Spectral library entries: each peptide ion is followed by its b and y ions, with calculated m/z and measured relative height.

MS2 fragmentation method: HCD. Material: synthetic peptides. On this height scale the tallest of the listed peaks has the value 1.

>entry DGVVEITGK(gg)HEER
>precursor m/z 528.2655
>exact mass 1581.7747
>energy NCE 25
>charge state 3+
# ProductMz;height;ion
173.056;0.040;b2
272.124;0.180;b3
304.162;0.020;y2
371.193;0.030;b4
433.204;0.010;y3
435.215;0.030;y6^2+
485.739;0.100;y7^2+
500.235;0.010;b5
542.281;0.170;y8^2+
570.263;0.020;y4
606.802;0.440;y9^2+
656.336;1.000;y10^2+
705.870;0.050;y11^2+
734.381;0.010;y12^2+
869.422;0.020;y6
970.470;0.030;y7

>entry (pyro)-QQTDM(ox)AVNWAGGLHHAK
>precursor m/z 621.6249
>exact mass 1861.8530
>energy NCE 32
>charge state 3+
# ProductMz;height;ion
147.113;0.270;y1
218.150;0.140;y2
240.098;0.740;b2
246.638;0.020;y4^2+
331.690;0.050;y6^2+
341.146;0.170;b3
355.209;0.320;y3
360.201;0.190;y7^2+
395.720;0.150;y8^2+
456.173;0.280;b4
488.759;0.140;y9^2+
492.268;0.230;y4
545.781;0.290;y10^2+
595.315;0.190;y11^2+
603.208;0.260;b5
605.352;0.050;y5
630.833;0.260;y12^2+
662.373;0.130;y6
674.245;0.120;b6
704.351;0.200;y13^2+
719.395;1.000;y7
761.865;0.110;y14^2+
773.313;0.030;b7
790.432;0.630;y8
812.388;0.080;y15^2+
823.362;0.050;b15^2+
976.511;0.210;y9
1090.554;0.230;y10
1189.623;0.050;y11
1260.660;0.030;y12

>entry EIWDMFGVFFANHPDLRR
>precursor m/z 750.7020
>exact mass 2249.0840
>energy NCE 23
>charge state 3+
# ProductMz;height;ion
175.119;0.030;y1
222.656;0.020;y3^2+
243.134;0.260;b2
328.696;0.010;y5^2+
429.213;0.050;b3
489.765;0.020;y8^2+
544.240;0.080;b4
563.299;0.060;y9^2+
636.833;0.190;y10^2+
675.281;0.040;b5
686.368;0.080;y11^2+
714.878;0.790;y12^2+
788.413;0.830;y13^2+
822.349;0.030;b6
853.933;0.400;y14^2+
911.446;0.620;y15^2+
1004.486;1.000;y16^2+

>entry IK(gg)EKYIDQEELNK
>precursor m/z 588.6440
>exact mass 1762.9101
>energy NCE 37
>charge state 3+
# ProductMz;height;ion
147.113;0.710;y1
243.140;0.310;b3^2+
261.156;1.000;y2
356.229;0.280;b2
374.240;0.610;y3
485.272;0.440;b3
503.282;0.350;y4
631.325;0.230;b9^2+
632.325;0.610;y5
760.384;0.360;y6
776.430;0.720;b5
825.920;0.200;y12^2+
875.411;0.880;y7
988.495;0.400;y8
1151.558;0.290;y9

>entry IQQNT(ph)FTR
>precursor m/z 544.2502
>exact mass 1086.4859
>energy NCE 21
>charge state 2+
# ProductMz;height;ion
175.119;0.130;y1
242.150;1.000;b2
276.167;0.100;y2
370.208;0.130;b3
423.235;0.120;y3
423.679;0.150;y6^2+
484.251;0.030;b4
487.708;0.690;y7^2+
604.249;0.070;y4
718.292;0.240;y5
846.351;0.550;y6
974.409;0.050;y7

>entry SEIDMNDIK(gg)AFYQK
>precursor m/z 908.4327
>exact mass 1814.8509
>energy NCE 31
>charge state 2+
# ProductMz;height;ion
147.113;0.160;y1
217.082;1.000;b2
275.171;0.160;y2
330.166;0.140;b3
438.235;0.300;y3
445.193;0.370;b4
585.303;0.340;y4
656.340;0.530;y5
686.340;0.100;y10^2+
743.853;0.100;y11^2+
800.395;0.090;y12^2+
805.303;0.140;b7
898.478;0.440;y6
1011.562;0.280;y7
1126.589;0.310;y8
1240.632;0.380;y9
1371.673;0.180;y10
1486.699;0.220;y11

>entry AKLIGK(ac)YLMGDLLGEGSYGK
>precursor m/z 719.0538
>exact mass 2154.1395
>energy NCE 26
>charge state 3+
# ProductMz;height;ion
147.113;0.030;y1
200.139;0.030;b2
204.134;0.050;y2
313.223;0.020;b3
367.198;0.050;y3
405.703;0.050;y8^2+
408.753;0.020;b7^2+
426.307;0.060;b4
454.230;0.030;y4
462.245;0.020;y9^2+
465.295;0.030;b8^2+
511.251;0.140;y5
530.815;0.020;b9^2+
559.326;0.010;b10^2+
613.790;0.020;y12^2+
616.839;0.170;b11^2+
640.294;0.110;y6
653.434;0.110;b6
673.381;0.070;b12^2+
697.315;1.000;y7
729.923;0.020;b13^2+
810.399;0.410;y8
816.498;0.160;b7
923.483;0.070;y9
929.582;0.180;b8
1038.510;0.050;y10
1060.622;0.050;b9
1095.532;0.200;y11
1226.572;0.080;y12
1232.671;0.200;b11
1345.755;0.110;b12

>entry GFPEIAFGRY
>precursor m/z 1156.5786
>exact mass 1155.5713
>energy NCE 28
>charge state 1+
# ProductMz;height;ion
338.182;0.050;y2
395.204;0.080;y3
431.193;0.100;b4
542.272;0.080;y4
544.277;0.160;b5
613.309;0.100;y5
615.314;0.290;b6
726.393;1.000;y6
762.382;0.210;b7
952.489;0.150;y8
975.505;0.720;b9

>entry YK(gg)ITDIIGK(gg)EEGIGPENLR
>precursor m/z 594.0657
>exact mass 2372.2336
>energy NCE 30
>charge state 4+
# ProductMz;height;ion
136.074;0.280;immonium Y
175.119;0.230;y1
288.203;0.090;y2
314.674;0.480;y5^2+
343.185;0.360;y6^2+
402.246;0.160;y3
406.208;0.120;b2
519.293;0.150;b3
531.289;0.290;y4
557.280;0.030;y10^2+
628.341;0.510;y5
678.349;0.110;y11^2+
685.363;1.000;y6
706.860;0.240;y12^2+
735.367;0.410;b5
763.402;0.150;y13^2+
788.404;0.240;b12^2+
798.447;0.110;y7
848.451;0.610;b6
855.468;0.220;y8
961.535;0.090;b7
984.511;0.150;y9
986.505;0.040;b16^2+
1113.553;0.130;y10